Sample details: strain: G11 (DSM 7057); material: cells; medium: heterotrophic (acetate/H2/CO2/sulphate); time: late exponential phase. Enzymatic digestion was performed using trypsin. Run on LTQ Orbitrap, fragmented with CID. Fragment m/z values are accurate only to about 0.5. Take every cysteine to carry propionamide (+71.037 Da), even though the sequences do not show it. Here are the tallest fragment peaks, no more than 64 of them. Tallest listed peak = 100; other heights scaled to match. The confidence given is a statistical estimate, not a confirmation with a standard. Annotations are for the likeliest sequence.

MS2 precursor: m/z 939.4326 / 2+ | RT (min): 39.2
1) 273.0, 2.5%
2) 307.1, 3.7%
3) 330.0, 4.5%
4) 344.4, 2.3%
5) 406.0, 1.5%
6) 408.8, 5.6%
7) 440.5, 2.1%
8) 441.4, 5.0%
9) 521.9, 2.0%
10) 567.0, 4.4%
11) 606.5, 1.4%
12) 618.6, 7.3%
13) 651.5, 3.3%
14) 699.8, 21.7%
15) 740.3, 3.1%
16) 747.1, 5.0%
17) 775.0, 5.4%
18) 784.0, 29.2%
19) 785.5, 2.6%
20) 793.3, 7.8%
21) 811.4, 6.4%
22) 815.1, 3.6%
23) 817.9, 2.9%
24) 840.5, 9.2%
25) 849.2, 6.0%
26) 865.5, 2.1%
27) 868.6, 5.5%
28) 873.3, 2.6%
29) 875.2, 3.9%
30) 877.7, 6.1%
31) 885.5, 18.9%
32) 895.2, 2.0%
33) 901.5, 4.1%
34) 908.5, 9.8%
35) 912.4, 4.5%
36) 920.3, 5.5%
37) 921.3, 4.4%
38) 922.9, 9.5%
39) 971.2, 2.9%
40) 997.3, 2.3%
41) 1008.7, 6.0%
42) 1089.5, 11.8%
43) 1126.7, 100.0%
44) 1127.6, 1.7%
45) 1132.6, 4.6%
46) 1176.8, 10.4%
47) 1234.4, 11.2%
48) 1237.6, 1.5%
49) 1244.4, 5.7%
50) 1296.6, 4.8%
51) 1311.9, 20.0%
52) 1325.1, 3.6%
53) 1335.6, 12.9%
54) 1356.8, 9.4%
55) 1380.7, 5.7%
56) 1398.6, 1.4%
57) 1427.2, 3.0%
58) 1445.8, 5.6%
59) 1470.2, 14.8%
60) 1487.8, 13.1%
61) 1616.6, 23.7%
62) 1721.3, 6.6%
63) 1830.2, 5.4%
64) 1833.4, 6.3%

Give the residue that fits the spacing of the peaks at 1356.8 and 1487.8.
Gap: 131.0 | Match: methionine (M) | Residue mass: 131.0

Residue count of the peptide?
The peptide has 18 residues.

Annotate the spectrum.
{"651.5": "y(5)", "885.5": "y(7)", "1126.7": "y(10)", "1311.9": "y(12)", "1398.6": "y(13)", "699.8": "y(13)(2+)", "784.0": "y(15)(2+)", "840.5": "y(16)(2+)", "1356.8": "b(14)", "1487.8": "b(15)", "868.6": "y(7)-NH3", "1237.6": "y(11)-NH3", "1380.7": "y(13)-H2O", "775.0": "y(15)-H2O(2+)", "606.5": "b(7)-H2O", "1127.6": "y(10) M+1"}

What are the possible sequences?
{"(pyro)-QSIPASGQPGSPHEMESR": 0.90}